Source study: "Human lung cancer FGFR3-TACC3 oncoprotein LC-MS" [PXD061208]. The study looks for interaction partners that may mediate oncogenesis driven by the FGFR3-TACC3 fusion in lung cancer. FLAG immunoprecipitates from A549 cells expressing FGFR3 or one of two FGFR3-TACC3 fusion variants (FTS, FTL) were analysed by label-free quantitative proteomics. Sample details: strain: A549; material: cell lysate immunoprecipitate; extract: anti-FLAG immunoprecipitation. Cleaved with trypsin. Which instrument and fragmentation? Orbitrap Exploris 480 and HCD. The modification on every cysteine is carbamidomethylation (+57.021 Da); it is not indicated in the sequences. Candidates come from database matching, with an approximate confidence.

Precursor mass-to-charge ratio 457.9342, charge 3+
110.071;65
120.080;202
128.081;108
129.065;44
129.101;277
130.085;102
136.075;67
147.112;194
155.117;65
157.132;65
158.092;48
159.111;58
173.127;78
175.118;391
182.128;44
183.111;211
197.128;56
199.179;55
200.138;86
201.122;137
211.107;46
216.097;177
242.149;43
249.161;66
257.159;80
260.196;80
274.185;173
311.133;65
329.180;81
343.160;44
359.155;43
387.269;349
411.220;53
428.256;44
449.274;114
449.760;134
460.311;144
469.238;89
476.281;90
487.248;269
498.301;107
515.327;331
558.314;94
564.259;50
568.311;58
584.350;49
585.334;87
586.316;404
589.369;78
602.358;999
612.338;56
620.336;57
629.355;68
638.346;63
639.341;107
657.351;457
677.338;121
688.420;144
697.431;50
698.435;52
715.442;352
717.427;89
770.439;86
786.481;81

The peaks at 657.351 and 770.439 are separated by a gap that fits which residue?
With a residue mass of 113.084, leucine or isoleucine (L/I) matches the gap of 113.088.

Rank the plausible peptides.
KSVGDVALSQIVR
How sure: 99%

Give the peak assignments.
158.092 = y1-NH3 | 173.127 = internal LS-CO | 175.118 = y1 | 183.111 = internal LS-H2O | 201.122 = internal LS | 216.097 = internal SQ | 242.149 = internal QI | 257.159 = y2-NH3 | 274.185 = y2 | 329.180 = b7²⁺ | 343.160 = internal GDVA | 359.155 = internal SVGD | 387.269 = y3 | 469.238 = b5-H2O | 487.248 = b5 | 498.301 = y4-NH3 | 515.327 = y4 | 568.311 = b6-H2O | 584.350 = y5-H2O | 585.334 = y5-NH3 | 586.316 = b6 | 602.358 = y5 | 629.355 = a7 | 639.341 = b7-H2O | 657.351 = b7 | 697.431 = y6-H2O | 715.442 = y6 | 770.439 = b8 | 786.481 = y7

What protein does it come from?
Activating signal cointegrator 1 complex subunit 3 (ASCC3, Q8N3C0), residues 594 to 606.

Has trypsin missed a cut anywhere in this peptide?
Yes; the enzyme missed 1, after K1.

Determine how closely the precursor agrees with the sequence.
The m/z should be 457.9367 in theory, so the error is -5.4 ppm.